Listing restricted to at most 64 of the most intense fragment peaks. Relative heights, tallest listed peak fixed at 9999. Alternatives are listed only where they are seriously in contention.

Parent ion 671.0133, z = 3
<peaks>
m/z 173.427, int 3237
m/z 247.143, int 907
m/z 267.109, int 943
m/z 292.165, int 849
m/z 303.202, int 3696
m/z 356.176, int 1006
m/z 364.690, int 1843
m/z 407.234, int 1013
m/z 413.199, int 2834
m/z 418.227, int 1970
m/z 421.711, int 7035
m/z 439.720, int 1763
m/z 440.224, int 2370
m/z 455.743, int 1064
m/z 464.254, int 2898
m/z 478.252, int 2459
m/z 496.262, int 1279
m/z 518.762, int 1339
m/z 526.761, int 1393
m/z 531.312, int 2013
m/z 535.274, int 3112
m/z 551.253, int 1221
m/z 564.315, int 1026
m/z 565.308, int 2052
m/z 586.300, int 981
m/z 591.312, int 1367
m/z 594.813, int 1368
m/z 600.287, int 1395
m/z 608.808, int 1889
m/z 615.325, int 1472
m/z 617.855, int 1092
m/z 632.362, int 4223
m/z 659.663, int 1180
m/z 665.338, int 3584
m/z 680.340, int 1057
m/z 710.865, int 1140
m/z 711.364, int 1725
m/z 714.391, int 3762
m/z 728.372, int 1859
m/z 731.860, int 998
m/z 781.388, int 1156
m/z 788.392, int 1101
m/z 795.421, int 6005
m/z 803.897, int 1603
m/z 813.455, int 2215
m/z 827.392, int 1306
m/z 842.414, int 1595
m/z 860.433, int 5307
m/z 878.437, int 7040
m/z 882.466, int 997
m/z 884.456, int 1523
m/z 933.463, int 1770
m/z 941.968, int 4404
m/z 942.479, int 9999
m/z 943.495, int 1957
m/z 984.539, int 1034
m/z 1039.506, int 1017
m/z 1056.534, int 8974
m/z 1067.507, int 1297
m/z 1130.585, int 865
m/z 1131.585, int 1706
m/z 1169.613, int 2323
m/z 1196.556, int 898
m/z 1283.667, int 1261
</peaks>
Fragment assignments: 303.20 (y3), 418.23 (y4), 531.31 (y5), 632.36 (y6), 795.42 (y7), 1056.53 (y9), 1169.61 (y10), 1283.67 (y11), 710.87 (y12 2+), 803.90 (y14 2+), 860.43 (y15 2+), 941.97 (y16 2+), 292.17 (b2), 591.31 (b5), 728.37 (b6), 364.69 (b6 2+), 842.41 (b7), 421.71 (b7 2+), 478.25 (b8 2+), 535.27 (b9 2+), 608.81 (b10 2+), 1039.51 (y9-NH3), 933.46 (y16-NH3 2+), 356.18 (b6-NH3 2+), 413.20 (b7-NH3 2+), 526.76 (b9-NH3 2+), 731.86 (b12-H2O 2+), 665.34 (parent-NH3 3+), 711.36 (y12 2+ 13C)
Potential peptides:
1. KYIADHNINFYTIDGVK [99%]
Modified residues: none; Calculated mass: 2010.0211 Da; Precursor mass error: -1.5 ppm; Matched intensity: 54%; Organism: Enterocloster hominis; Measured neutral mass: 2010.018 Da; Order not fixed by the main ion series: A4-D5, G15-K17

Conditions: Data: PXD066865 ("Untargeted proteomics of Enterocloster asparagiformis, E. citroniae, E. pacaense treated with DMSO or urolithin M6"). Conditions of this sample: material: cell lysate; treatment: vehicle (DMSO); time: 4 h. Proteolytic enzyme: trypsin. MS used: Orbitrap Fusion.